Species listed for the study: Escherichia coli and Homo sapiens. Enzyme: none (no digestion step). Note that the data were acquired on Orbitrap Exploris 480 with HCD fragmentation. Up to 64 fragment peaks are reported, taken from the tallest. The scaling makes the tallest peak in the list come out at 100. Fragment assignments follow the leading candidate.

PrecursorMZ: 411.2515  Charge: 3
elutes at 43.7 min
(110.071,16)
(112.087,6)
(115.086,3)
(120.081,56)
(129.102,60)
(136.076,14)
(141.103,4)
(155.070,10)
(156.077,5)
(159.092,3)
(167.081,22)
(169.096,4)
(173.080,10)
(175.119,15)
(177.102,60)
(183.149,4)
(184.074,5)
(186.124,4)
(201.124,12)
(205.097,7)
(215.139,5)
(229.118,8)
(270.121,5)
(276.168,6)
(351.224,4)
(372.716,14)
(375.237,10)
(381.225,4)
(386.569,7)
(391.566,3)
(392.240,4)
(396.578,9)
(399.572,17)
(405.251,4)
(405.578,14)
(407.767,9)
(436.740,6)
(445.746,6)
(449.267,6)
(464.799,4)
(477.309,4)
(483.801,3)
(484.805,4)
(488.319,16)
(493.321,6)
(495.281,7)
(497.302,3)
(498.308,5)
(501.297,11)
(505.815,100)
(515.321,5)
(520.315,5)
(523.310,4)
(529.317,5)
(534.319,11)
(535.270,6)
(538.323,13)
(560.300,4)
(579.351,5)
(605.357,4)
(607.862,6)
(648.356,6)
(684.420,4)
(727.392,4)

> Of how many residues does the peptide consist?
It has 11 residues.

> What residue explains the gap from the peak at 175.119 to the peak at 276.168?
The match is threonine (T): gap 101.049, residue mass 101.048.

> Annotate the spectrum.
Imm-R-NH3 (112.087), Imm-F (120.081), y1 (175.119), a2 (177.102), int VT (201.124), b2 (205.097), y2 (276.168), y6++ (351.224), b7++ (372.716), y3 (375.237), parent-H2O+++ (405.251), parent-NH3+++ (405.578), y7++ (407.767), y8-NH3++ (477.309), y4 (488.319), y9-NH3++ (505.815), b10-H2O++ (520.315), b10++ (529.317), y10-NH3++ (579.351), y6-NH3 (684.420)

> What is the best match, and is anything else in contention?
{"GFGRIGRLVTR": "99%"}

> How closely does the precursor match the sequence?
Computed m/z 411.2509, giving +1.4 ppm error.

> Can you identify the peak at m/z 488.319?
The peak at m/z 488.319 is y4: the last 4 residues (LVTR), charge 1+.